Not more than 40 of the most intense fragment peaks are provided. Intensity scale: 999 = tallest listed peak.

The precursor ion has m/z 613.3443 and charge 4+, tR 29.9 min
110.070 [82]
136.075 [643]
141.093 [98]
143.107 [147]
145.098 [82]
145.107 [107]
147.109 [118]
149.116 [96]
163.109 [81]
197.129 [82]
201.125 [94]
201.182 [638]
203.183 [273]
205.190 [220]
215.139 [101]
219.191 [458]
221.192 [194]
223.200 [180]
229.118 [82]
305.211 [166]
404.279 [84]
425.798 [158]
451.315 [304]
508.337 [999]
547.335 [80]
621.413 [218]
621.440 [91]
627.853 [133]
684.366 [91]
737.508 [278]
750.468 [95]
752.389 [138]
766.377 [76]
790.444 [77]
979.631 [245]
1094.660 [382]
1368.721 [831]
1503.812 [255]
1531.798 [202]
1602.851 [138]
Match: [iTRAQ8plex]-K[iTRAQ8plex]LENC[Carbamidomethyl]NYAVELGK[iTRAQ8plex]
How sure: 95%
Modified residues: an iTRAQ 8-plex tag on the N-terminus, an iTRAQ 8-plex tag on K1, carbamidomethylation on C5 and an iTRAQ 8-plex tag on K13
Molecular formula: C87[13C]21H180N27[15N]3O31S
Explained intensity: 37%
Bond coverage: 9 of 12
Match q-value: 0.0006
Neutral mass: 2449.348 Da
Interpreted peaks: 136.075 imm Y, 305.211 intact tag, 425.798 b2^2+, 451.315 y1, 508.337 y2, 547.335 b4^2+, 621.413 y3, 684.366 b6^2+, 737.508 b1, 750.468 y4, 979.631 b3

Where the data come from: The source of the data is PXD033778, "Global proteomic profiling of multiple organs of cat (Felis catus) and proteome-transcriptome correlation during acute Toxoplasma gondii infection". Sampled organism(s): Felis catus. Sample details: time: 7 days post-infection. The proteins were cleaved with trypsin. Data acquired on TripleTOF 5600.